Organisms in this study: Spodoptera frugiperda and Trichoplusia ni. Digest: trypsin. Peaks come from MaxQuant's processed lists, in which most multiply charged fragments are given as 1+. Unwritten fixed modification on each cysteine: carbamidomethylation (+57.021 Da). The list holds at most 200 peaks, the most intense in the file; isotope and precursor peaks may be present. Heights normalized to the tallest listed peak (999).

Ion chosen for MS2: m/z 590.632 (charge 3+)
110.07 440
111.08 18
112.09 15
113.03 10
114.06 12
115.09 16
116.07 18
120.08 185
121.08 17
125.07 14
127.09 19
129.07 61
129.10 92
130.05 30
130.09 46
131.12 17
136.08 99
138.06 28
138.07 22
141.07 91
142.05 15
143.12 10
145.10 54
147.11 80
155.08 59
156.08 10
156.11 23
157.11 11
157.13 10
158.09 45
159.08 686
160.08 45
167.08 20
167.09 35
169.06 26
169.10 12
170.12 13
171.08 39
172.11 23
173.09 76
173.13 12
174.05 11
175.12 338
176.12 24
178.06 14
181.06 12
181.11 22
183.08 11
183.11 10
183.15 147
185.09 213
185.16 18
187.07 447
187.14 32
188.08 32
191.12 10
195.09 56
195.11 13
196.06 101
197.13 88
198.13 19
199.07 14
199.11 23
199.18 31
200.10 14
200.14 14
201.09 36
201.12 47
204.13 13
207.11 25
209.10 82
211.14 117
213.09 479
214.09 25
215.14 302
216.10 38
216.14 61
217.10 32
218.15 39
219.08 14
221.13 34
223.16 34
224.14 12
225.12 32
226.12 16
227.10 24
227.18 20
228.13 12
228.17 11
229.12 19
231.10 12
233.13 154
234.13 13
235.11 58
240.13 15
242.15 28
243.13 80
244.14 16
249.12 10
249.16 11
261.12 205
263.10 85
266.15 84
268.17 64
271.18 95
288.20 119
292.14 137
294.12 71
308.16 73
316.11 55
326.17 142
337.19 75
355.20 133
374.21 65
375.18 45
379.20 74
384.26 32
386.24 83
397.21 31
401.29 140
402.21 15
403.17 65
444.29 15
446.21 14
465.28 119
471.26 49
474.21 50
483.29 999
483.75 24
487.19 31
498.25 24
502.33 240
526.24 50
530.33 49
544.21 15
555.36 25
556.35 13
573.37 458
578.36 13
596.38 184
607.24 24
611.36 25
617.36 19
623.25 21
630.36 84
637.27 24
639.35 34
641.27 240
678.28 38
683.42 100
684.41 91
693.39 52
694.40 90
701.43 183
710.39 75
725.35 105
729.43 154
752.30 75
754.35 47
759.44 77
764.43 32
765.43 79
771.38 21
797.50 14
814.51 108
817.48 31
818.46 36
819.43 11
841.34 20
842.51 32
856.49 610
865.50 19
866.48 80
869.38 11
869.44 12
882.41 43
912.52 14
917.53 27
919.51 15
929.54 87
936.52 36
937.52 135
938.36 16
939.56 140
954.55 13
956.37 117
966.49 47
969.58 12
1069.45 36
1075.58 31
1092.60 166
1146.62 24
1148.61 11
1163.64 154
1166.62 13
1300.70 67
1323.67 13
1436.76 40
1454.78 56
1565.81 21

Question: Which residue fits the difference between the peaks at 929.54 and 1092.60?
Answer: The match is tyrosine (Y): gap 163.06, residue mass 163.06.

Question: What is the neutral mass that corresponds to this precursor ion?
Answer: 1768.874 Da, which is the difference m/z − 1.00728 multiplied by 3.

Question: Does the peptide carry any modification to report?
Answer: Modifications to report: none.

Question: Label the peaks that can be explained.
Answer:
175.12 → y1 +R
288.20 → y2 +L
401.29 → y3 +L
502.33 → y4 +T
573.37 → y5 +A
701.43 → y6 +Q
814.51 → y7 +L
929.54 → y8 +D
1092.60 → y9 +Y
1163.64 → y10 +A
1300.70 → y11 +H
1454.78 → y13 +PG
187.07 → b2 +DA
316.11 → b3 +E
678.28 → b7
841.34 → b8 +Y
956.37 → b9 +D
1069.45 → b10 +L
157.11 → y1-H2O
158.09 → y1-NH3
271.18 → y2-NH3
384.26 → y3-NH3
555.36 → y5-H2O
683.42 → y6-H2O
684.41 → y6-NH3
912.52 → y8-NH3
1075.58 → y9-NH3
1146.62 → y10-NH3
1436.76 → y13-H2O
1565.81 → y14-H2O
169.06 → b2-H2O
938.36 → b9-H2O
159.08 → a2
292.14 → PGH internal
487.19 → HAYD internal
526.24 → PGHAY internal
641.27 → PGHAYD internal
110.07 → H immonium
112.09 → R-NH3 immonium
136.08 → Y immonium
111.08 → H immonium 13C
160.08 → a2 13C
176.12 → y1 13C
188.08 → b2 13C

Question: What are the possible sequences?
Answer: DAEPGHAYDLQATLLR - 99%

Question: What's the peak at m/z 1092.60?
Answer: m/z 1092.60 is identified as y9, representing the last 9 residues (YDLQATLLR), charge 1+.

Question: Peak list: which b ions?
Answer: b2, b3, b7, b8, b9 and b10.

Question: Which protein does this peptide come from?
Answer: Baculoviral IAP repeat-containing protein 6 isoform X1 (LOC118275459, A0A9R0DQ71, Spodoptera frugiperda), residues 2500 to 2515; it is shared, with other genes numbering 1.

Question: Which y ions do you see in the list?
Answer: y1, y2, y3, y4, y5, y6, y7, y8, y9, y10, y11 and y13.